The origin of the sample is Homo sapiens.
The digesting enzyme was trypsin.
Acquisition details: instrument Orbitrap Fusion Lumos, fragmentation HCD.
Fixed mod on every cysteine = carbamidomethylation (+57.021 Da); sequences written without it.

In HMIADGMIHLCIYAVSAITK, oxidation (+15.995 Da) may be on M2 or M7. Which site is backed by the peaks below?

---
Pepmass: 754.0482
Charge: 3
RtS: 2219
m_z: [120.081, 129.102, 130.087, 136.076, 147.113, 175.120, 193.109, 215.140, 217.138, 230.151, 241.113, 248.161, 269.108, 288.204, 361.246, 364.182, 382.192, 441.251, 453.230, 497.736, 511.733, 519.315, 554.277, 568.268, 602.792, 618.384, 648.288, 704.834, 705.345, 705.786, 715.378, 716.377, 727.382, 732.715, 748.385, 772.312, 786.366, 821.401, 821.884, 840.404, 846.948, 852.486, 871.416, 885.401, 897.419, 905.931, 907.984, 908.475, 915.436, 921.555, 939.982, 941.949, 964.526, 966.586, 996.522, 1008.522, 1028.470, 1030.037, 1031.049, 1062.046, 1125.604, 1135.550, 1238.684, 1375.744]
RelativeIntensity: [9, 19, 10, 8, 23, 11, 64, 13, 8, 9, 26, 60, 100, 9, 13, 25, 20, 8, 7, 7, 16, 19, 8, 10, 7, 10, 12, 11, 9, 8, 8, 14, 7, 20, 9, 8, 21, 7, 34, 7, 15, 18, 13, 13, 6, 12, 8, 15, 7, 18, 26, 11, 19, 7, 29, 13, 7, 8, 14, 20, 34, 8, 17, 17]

The position is M7, as in HMIADGM(ox)IHLCIYAVSAITK. The observation of b2 at 269.108, y17(2+) at 939.982 and y18(2+) at 996.522 is consistent with M7 and inconsistent with M2.

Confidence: high
Annotated peaks: 147.113 y1 | 248.161 y2 | 361.246 y3 | 519.315 y5 | 618.384 y6 | 852.486 y8 | 1125.604 y10 | 1238.684 y11 | 1375.744 y12 | 846.948 y15(2+) | 939.982 y17(2+) | 996.522 y18(2+) | 1062.046 y19(2+) | 269.108 b2 | 382.192 b3 | 453.230 b4 | 772.312 b7 | 885.401 b8 | 511.733 b9(2+) | 1135.550 b10 | 648.288 b11(2+) | 704.834 b12(2+) | 786.366 b13(2+) | 821.884 b14(2+) | 871.416 b15(2+) | 129.102 y1-H2O | 130.087 y1-NH3 | 230.151 y2-H2O | 907.984 y17-CH4SO(2+) | 964.526 y18-CH4SO(2+) | 1030.037 y19-CH4SO(2+) | 364.182 b3-H2O | 821.401 b8-CH4SO | 905.931 b16-H2O(2+) | 241.113 a2 | 732.715 precursor-CH4SO(3+) | 215.140 int. IT | 136.076 Y immonium